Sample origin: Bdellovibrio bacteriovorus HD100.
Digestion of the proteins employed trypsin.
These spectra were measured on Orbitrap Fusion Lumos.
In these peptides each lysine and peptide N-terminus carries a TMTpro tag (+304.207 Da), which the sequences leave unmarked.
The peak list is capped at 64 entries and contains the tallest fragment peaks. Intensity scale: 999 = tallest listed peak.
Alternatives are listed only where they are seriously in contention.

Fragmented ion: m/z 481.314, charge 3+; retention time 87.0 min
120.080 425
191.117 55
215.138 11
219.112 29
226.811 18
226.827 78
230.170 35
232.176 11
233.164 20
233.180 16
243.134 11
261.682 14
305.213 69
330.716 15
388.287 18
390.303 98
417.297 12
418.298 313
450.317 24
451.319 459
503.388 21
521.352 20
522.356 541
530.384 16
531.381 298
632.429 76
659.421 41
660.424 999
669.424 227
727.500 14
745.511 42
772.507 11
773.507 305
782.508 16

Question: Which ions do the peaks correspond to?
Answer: 451.319 (y1), 522.356 (y2), 261.682 (y2++), 669.424 (y3), 782.508 (y4), 418.298 (b1), 531.381 (b2), 660.424 (b3), 773.507 (b4), 390.303 (a1), 503.388 (a2), 632.429 (a3), 745.511 (a4), 191.117 (FA-CO internal), 215.138 (IE-CO internal), 219.112 (FA internal), 243.134 (IE internal), 120.080 (Imm-F), 305.213 (tag ion)

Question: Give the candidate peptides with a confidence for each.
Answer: IIEIFAK
P(correct): 99%

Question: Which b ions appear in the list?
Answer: b1, b2, b3 and b4.

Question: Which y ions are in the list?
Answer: y1, y2, y3 and y4.

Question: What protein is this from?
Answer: Putative methylmalonyl-CoA decarboxylase, gamma-subunit (Bd3862, Q6MGR2), residues 115 to 121.

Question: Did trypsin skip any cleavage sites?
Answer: None were missed.